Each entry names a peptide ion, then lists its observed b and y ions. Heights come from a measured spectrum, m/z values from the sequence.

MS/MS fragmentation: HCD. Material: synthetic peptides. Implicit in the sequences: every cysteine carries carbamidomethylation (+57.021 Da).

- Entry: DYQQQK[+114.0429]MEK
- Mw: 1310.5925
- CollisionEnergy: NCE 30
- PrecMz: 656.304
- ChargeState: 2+
147.1128 / 41 y1;
276.1554 / 28 y2;
279.0975 / 25 b2;
407.1561 / 31 b3;
517.2584 / 49 y7(2+);
649.3338 / 38 y4;
777.3923 / 30 y5;
905.4509 / 100 y6;
1033.5095 / 52 y7

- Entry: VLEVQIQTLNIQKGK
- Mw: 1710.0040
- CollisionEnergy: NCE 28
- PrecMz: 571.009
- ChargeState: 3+
204.1343 / 5 y2;
213.1598 / 27 b2;
332.2292 / 4 y3;
342.2024 / 8 b3;
441.2708 / 1 b4;
451.2769 / 1 y8(2+);
460.2878 / 4 y4;
515.3062 / 3 y9(2+);
569.3293 / 2 b5;
571.8482 / 8 y10(2+);
573.3719 / 2 y5;
635.8775 / 17 y11(2+);
685.4117 / 28 y12(2+);
687.4148 / 7 y6;
749.9330 / 100 y13(2+);
800.4988 / 4 y7;
806.4750 / 35 y14(2+);
901.5466 / 9 y8;
1029.6051 / 9 y9;
1142.6892 / 6 y10;
1270.7478 / 1 y11

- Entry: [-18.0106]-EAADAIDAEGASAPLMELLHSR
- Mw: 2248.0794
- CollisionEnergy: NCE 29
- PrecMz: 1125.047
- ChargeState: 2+
175.1190 / 4 y1;
254.1135 / 2 b3;
262.1510 / 13 y2;
369.1405 / 45 b4;
399.2099 / 18 y3;
440.1776 / 100 b5;
512.2939 / 10 y4;
553.2617 / 43 b6;
625.3780 / 9 y5;
668.2886 / 16 b7;
691.3665 / 2 y13(2+);
739.3257 / 15 b8;
754.4206 / 7 y6;
755.8878 / 2 y14(2+);
791.4063 / 7 y15(2+);
848.9198 / 3 y16(2+);
868.3683 / 6 b9;
885.4611 / 5 y7;
905.4618 / 2 y17(2+);
925.3898 / 6 b10;
940.9803 / 4 y18(2+);
996.4269 / 4 b11;
998.5452 / 2 y8;
1095.5979 / 47 y9;
1166.6350 / 14 y10;
1253.6671 / 22 y11;
1324.7042 / 7 y12;
1381.7256 / 26 y13;
1510.7682 / 11 y14;
1581.8053 / 7 y15;
1696.8323 / 11 y16

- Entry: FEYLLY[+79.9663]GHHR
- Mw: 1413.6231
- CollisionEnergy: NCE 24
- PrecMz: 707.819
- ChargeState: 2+
175.1190 / 36 y1;
277.1183 / 41 b2;
312.1779 / 23 y2;
440.1816 / 51 b3;
488.2317 / 27 y7(2+);
506.2582 / 37 y4;
553.2657 / 20 b4;
569.7633 / 100 y8(2+);
634.2846 / 6 y9(2+);
749.2879 / 55 y5;
862.3719 / 57 y6;
975.4561 / 33 y7;
1103.4597 / 10 b8;
1138.5194 / 27 y8;
1240.5187 / 19 b9

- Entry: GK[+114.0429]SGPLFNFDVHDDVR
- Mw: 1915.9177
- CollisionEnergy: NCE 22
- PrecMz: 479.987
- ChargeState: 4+
222.6137 / 2 b4(2+);
271.1401 / 18 b5(2+);
274.1874 / 32 y2;
300.1666 / 4 b2;
321.1537 / 2 y5(2+);
327.6821 / 16 b6(2+);
370.6879 / 12 y6(2+);
372.8405 / 3 y9(3+);
401.2163 / 9 b7(2+);
421.8633 / 20 y10(3+);
428.2014 / 8 y7(2+);
444.2201 / 12 b4;
458.2378 / 1 b8(2+);
491.9089 / 13 y12(3+);
501.7356 / 36 y8(2+);
504.2412 / 5 y4;
510.9160 / 3 y13(3+);
539.9267 / 4 y14(3+);
541.2729 / 9 b5;
558.7571 / 100 y9(2+);
632.2913 / 100 y10(2+);
641.3002 / 9 y5;
654.3569 / 54 b6;
688.8333 / 18 y11(2+);
737.3597 / 6 y12(2+);
740.3686 / 4 y6;
765.8704 / 2 y13(2+);
801.4254 / 6 b7;
855.3955 / 6 y7;
1002.4639 / 3 y8

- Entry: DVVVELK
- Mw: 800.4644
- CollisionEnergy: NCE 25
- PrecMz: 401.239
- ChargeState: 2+
147.1128 / 3 y1;
215.1026 / 33 b2;
260.1969 / 15 y2;
294.1918 / 4 y5(2+);
314.1711 / 4 b3;
389.2395 / 8 y3;
488.3079 / 29 y4;
587.3763 / 100 y5

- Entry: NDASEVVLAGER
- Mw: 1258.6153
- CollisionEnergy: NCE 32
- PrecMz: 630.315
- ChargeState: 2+
175.1190 / 27 y1;
230.0771 / 81 b2;
301.1143 / 52 b3;
304.1616 / 4 y2;
361.1830 / 30 y3;
388.1463 / 10 b4;
432.2201 / 40 y4;
517.1889 / 6 b5;
545.3042 / 63 y5;
616.2573 / 8 b6;
644.3726 / 100 y6;
715.3257 / 4 b7;
743.4410 / 64 y7;
872.4836 / 46 y8;
959.5156 / 90 y9;
1030.5527 / 45 y10;
1145.5797 / 5 y11

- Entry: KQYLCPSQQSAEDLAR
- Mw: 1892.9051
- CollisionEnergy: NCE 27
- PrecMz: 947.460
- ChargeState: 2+
175.1190 / 8 y1;
257.1608 / 6 b2;
359.2401 / 16 y3;
420.2242 / 6 b3;
474.2671 / 8 y4;
533.3082 / 19 b4;
601.2940 / 6 y11(2+);
603.3097 / 3 y5;
681.3093 / 7 y12(2+);
693.3389 / 32 b5;
761.3788 / 6 y7;
883.4124 / 16 y15(2+);
889.4374 / 6 y8;
1133.5408 / 4 b9;
1201.5808 / 100 y11;
1361.6115 / 45 y12;
1474.6954 / 24 y13;
1535.6794 / 8 b13;
1637.7588 / 35 y14

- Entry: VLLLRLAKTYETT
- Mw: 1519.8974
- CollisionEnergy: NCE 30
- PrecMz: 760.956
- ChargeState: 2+
120.0655 / 15 y1;
213.1598 / 74 b2;
221.1132 / 40 y2;
326.2438 / 27 b3;
350.1558 / 12 y3;
439.3279 / 3 b4;
504.8500 / 16 b9(2+);
513.2191 / 7 y4;
586.3817 / 19 b10(2+);
595.4290 / 25 b5;
614.2668 / 8 y5;
650.9030 / 44 b11(2+);
654.8797 / 14 y11(2+);
701.4268 / 44 b12(2+);
708.5131 / 19 b6;
711.4218 / 9 y12(2+);
742.3618 / 17 y6;
779.5502 / 100 b7;
813.3989 / 6 y7;
907.6451 / 75 b8;
926.4829 / 5 y8;
1008.6928 / 31 b9;
1082.5841 / 7 y9;
1171.7561 / 24 b10;
1195.6681 / 7 y10;
1300.7987 / 22 b11;
1308.7522 / 16 y11

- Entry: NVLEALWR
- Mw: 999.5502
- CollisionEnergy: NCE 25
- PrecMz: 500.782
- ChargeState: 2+
175.1190 / 3 y1;
214.1186 / 47 b2;
327.2027 / 12 b3;
361.1983 / 5 y2;
394.2267 / 4 y6(2+);
443.7609 / 1 y7(2+);
456.2453 / 2 b4;
474.2823 / 5 y3;
527.2824 / 1 b5;
545.3195 / 19 y4;
674.3621 / 38 y5;
787.4461 / 100 y6

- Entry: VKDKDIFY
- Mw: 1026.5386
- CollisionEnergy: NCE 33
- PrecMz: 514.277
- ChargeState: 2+
182.0812 / 100 y1;
228.1707 / 9 b2;
329.1496 / 26 y2;
343.1976 / 5 b3;
423.7396 / 6 b7(2+);
464.7424 / 20 y7(2+);
471.2926 / 5 b4;
586.3195 / 14 b5;
685.3555 / 3 y5;
699.4036 / 20 b6;
800.3825 / 21 y6;
846.4720 / 24 b7;
928.4775 / 14 y7

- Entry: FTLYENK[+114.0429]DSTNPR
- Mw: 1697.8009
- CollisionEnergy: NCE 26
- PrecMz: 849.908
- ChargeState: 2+
175.1190 / 7 y1;
249.1234 / 26 b2;
272.1717 / 63 y2;
362.2074 / 22 b3;
386.2146 / 26 y3;
487.2623 / 16 y4;
523.2547 / 13 y8(2+);
525.2708 / 11 b4;
574.2944 / 43 y5;
587.7760 / 11 y9(2+);
654.3134 / 9 b5;
669.3077 / 80 y10(2+);
689.3213 / 58 y6;
725.8497 / 86 y11(2+);
768.3563 / 7 b6;
776.3735 / 30 y12(2+);
931.4592 / 40 y7;
1010.4942 / 20 b7;
1045.5021 / 86 y8;
1125.5211 / 10 b8;
1174.5447 / 100 y9;
1313.6008 / 6 b10;
1337.6080 / 70 y10;
1427.6438 / 16 b11;
1450.6921 / 15 y11

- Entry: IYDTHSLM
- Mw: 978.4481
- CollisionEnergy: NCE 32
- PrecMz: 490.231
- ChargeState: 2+
150.0583 / 64 y1;
277.1547 / 21 b2;
359.1638 / 15 b6(2+);
487.2333 / 35 y4;
588.2810 / 41 y5;
703.3079 / 75 y6;
717.3203 / 43 b6;
866.3713 / 100 y7

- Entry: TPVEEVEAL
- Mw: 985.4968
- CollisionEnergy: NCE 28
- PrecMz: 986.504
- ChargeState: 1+
132.1019 / 1 y1;
199.1077 / 9 b2;
298.1761 / 22 b3;
332.1816 / 1 y3;
427.2187 / 42 b4;
431.2500 / 2 y4;
556.2613 / 100 b5;
655.3297 / 78 b6;
689.3352 / 3 y6;
784.3723 / 65 b7;
855.4094 / 34 b8;
885.4564 / 2 y8